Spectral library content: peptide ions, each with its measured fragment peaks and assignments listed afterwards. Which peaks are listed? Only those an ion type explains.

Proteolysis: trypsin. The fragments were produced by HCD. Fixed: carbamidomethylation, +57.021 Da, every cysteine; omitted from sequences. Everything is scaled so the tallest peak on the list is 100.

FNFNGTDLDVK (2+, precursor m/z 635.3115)
147.113; 60 [y1] | 234.124; 37 [a2] | 245.093; 35 [b2-NH3] | 246.182; 37 [y2] | 262.119; 100 [b2]
361.207; 23 [y3] | 474.296; 21 [y4] | 589.325; 18 [y5] | 747.387; 58 [y7] | 861.426; 40 [y8]
1008.504; 38 [y9] | 1009.502; 40 [y9 isotope]
Confidence: 0.99

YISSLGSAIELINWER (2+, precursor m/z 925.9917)
175.119; 13 [y1] | 201.124; 8 [internal IS] | 249.159; 63 [a2] | 277.155; 28 [b2] | 364.187; 11 [b3]
433.208; 10 [b4-H2O] | 451.221; 12 [b4] | 604.285; 20 [y4] | 717.365; 15 [y5] | 830.452; 16 [y6]
959.499; 22 [y7] | 1072.573; 35 [y8] | 1143.629; 22 [y9] | 1230.655; 31 [y10] | 1287.670; 100 [y11]
1400.752; 10 [y12] | 1574.815; 38 [y14]
Confidence: 0.99

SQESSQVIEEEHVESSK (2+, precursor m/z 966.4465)
216.099; 100 [b2] | 321.179; 30 [y3] | 345.141; 28 [b3] | 686.347; 29 [y6] | 797.392; 26 [y7-H2O]
815.394; 25 [y7] | 944.435; 22 [y8] | 1073.471; 59 [y9] | 1186.557; 93 [y10] | 1285.631; 35 [y11]
1286.637; 40 [y11 isotope] | 1413.679; 29 [y12]
Confidence: 0.99

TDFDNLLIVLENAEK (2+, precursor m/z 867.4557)
217.083; 26 [b2] | 326.244; 23 [internal LIV] | 461.237; 30 [y4] | 479.177; 15 [b4] | 572.262; 17 [y5-H2O]
576.192; 25 [b5-NH3] | 590.288; 23 [y5] | 593.223; 21 [b5] | 703.367; 53 [y6] | 706.302; 32 [b6]
802.434; 96 [y7] | 915.512; 100 [y8] | 1028.608; 98 [y9] | 1370.748; 20 [y12]
Confidence: 0.99

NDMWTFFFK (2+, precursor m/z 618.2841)
129.102; 100 [y1-H2O] | 130.086; 17 [y1-NH3] | 147.113; 29 [y1] | 159.092; 30 [imm W] | 202.083; 28 [a2]
230.077; 67 [b2] | 294.182; 22 [y2] | 361.119; 23 [b3] | 441.253; 24 [y3] | 689.370; 29 [y5]
875.452; 38 [y6] | 1006.492; 19 [y7]
Confidence: 0.99